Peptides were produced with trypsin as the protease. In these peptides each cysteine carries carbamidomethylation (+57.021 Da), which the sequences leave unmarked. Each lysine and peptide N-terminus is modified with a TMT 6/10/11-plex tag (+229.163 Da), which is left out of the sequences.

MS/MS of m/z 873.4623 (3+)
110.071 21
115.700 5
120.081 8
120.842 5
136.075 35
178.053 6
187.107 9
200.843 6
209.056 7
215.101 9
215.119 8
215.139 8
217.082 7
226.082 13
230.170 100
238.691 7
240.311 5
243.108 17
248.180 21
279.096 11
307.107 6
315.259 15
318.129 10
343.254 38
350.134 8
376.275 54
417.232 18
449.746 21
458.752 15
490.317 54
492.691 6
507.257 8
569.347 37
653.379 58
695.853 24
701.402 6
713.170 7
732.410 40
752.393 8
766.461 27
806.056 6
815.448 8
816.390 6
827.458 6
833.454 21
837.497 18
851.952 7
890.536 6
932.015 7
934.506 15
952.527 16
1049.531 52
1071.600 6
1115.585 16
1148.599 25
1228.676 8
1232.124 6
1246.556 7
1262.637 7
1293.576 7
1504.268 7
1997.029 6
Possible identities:
1. LPEYTTDVNQLYDALYNK 99%
Molecular formula: C114[13C]8H186N24[15N]2O37
Calculated mass: 2617.3681 Da
Precursor error: -1.2 ppm
Explained intensity: 69%
Backbone bonds with an ion: 16 of 17
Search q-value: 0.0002
Precursor neutral mass: 2617.365 Da
Order not shown by the fragments: P2-E3
Ion assignments: 136.08 -> immonium Y, 187.11 -> int. DV-CO, 215.10 -> int. DV, 217.08 -> int. TD, 230.17 -> whole tag, 243.11 -> int. NQ, 279.10 -> int. YD, 315.26 -> a1, 318.13 -> int. TTD, 343.25 -> b1, 350.13 -> int. YDA, 376.28 -> y1, 490.32 -> y2, 569.35 -> b3, 653.38 -> y3, 732.41 -> b4, 766.46 -> y4, 815.45 -> b5-H2O, 833.45 -> b5, 837.50 -> y5, 934.51 -> b6, 952.53 -> y6, 1049.53 -> b7, 1115.59 -> y7, 1148.60 -> b8, 1228.68 -> y8, 1262.64 -> b9